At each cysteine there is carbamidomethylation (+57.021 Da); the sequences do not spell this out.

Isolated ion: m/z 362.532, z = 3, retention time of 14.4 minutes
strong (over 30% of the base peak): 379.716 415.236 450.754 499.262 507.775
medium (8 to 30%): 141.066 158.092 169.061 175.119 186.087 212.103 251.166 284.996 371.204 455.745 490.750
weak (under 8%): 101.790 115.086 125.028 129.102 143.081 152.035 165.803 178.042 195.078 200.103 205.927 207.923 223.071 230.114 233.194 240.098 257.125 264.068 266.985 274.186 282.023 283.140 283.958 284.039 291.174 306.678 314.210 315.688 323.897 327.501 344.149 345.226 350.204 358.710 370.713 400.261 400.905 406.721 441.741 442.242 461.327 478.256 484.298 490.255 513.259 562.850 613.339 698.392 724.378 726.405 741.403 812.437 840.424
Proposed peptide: ANAAQERAVR - 0.99
PTMs: none
Chemical formula: C43H76N18O15
Protein's organism: Homo sapiens
Labelled peaks: 450.754 is y8 2+, 499.262 is y9-NH3 2+, 507.775 is y9 2+, 379.716 is y6 2+, 415.236 is y7 2+, 186.087 is b2, 175.119 is y1, 169.061 is b2-NH3, 371.204 is y6-NH3 2+, 158.092 is a2, 251.166 is y4 2+, 613.339 is y5-NH3, 315.688 is y5 2+, 741.403 is y6-NH3, 812.437 is y7-NH3, 240.098 is b3-NH3, 115.086 is int(AA-CO), 345.226 is y3, 143.081 is int(AA), 484.298 is y4-NH3, 257.125 is b3, 370.713 is y6-H2O 2+, 274.186 is y2, 442.242 is y8-NH3 2+, 406.721 is y7-NH3 2+, 200.103 is int(AQ)

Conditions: The origin of the sample is Homo sapiens. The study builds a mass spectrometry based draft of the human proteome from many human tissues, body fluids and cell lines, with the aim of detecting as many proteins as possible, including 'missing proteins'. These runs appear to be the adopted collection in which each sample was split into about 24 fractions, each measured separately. Fragment ions were generated by HCD.